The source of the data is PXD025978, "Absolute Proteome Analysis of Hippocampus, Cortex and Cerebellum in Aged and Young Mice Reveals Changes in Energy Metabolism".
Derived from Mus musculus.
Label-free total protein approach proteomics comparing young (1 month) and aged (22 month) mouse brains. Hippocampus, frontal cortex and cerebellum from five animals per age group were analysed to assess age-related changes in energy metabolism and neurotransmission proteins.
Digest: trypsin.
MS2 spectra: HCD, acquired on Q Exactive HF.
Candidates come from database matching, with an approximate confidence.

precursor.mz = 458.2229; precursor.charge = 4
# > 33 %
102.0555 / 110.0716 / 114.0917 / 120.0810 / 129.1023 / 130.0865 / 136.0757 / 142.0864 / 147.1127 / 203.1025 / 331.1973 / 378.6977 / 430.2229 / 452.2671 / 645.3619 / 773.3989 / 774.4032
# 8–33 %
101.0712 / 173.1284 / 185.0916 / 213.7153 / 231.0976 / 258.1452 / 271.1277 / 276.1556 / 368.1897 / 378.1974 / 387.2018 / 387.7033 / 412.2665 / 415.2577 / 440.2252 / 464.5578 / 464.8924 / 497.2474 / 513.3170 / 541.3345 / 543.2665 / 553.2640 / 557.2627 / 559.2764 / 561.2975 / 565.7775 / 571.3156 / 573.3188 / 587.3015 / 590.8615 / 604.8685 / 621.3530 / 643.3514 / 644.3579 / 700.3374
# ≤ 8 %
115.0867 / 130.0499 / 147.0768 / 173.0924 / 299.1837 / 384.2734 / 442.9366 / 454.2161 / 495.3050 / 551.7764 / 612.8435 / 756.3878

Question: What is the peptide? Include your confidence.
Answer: RAALTHNDNHFNYEK (very strong, 99%)

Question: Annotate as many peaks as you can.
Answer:
102.0555 → Imm-E
110.0716 → Imm-H
120.0810 → Imm-F
129.1023 → y1-H2O
130.0865 → y1-NH3
136.0757 → Imm-Y
147.1127 → y1
258.1452 → y2-H2O
276.1556 → y2
299.1837 → b3
384.2734 → a4
412.2665 → b4
440.2252 → b8(2+)
464.5578 → b12(3+)
464.8924 → b12(3+)+i
495.3050 → b5-H2O
497.2474 → b9(2+)
513.3170 → b5
553.2640 → y4
557.2627 → b10-NH3(2+)
565.7775 → b10(2+)
700.3374 → y5

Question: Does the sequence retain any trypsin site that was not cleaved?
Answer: It contains 1, located after R1.

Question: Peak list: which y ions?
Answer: y1, y2, y4 and y5.